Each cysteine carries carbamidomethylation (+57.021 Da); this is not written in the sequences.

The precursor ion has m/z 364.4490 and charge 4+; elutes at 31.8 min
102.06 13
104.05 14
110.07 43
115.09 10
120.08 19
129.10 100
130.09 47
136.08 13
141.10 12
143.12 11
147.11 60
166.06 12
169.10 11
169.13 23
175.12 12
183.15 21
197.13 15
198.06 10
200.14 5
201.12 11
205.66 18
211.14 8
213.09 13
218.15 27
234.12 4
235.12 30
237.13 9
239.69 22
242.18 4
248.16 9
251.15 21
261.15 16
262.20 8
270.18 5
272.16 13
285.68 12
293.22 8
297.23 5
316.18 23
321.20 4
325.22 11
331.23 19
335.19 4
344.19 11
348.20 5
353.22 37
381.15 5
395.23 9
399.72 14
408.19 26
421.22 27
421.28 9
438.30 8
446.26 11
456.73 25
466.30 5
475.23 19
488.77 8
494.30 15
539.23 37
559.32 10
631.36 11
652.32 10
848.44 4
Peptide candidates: {"APLHLHENPDLAK": 0.99}
PTMs: none
Elemental formula: C65H103N19O19
Calculated mass: 1453.7678 Da
Mass error: -0.6 ppm
Matched intensity: 40%
Cleavages seen: 8 of 12
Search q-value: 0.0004
Protein's organism: Homo sapiens
Peak annotations:
102.06 13 Imm-E
104.05 14 ?
110.07 43 Imm-H
115.09 10 ?
120.08 19 ?
129.10 100 y1-H2O
130.09 47 y1-NH3
136.08 13 ?
141.10 12 a2
143.12 11 ?
147.11 60 y1
166.06 12 ?
169.10 11 b2
169.13 23 ?
175.12 12 ?
183.15 21 ?
197.13 15 ?
198.06 10 ?
200.14 5 y2-H2O
201.12 11 y2-NH3
205.66 18 ?
211.14 8 ?
213.09 13 ?
218.15 27 y2
234.12 4 ?
235.12 30 ?
237.13 9 ?
239.69 22 ?
242.18 4 ?
248.16 9 ?
251.15 21 ?
261.15 16 ?
262.20 8 ?
270.18 5 ?
272.16 13 y5^2
285.68 12 ?
293.22 8 ?
297.23 5 ?
316.18 23 ?
321.20 4 ?
325.22 11 ?
331.23 19 y3
335.19 4 b6^2
344.19 11 ?
348.20 5 int. PLH
353.22 37 ?
381.15 5 int. HEN
395.23 9 ?
399.72 14 b7^2
408.19 26 ?
421.22 27 ?
421.28 9 ?
438.30 8 ?
446.26 11 y4
456.73 25 b8^2
466.30 5 ?
475.23 19 ?
488.77 8 ?
494.30 15 ?
539.23 37 ?
559.32 10 ?
631.36 11 ?
652.32 10 ?
848.44 4 ?

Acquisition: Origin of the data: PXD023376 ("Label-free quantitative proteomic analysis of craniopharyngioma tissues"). The sample was sourced from Homo sapiens. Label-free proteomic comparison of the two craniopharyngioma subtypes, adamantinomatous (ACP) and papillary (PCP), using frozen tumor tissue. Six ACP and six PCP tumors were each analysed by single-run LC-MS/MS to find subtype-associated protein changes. Experimental condition: material: tumor tissue; clinical group: papillary craniopharyngioma. Proteins were digested with trypsin. Instrument = Q Exactive Plus; fragmentation = HCD.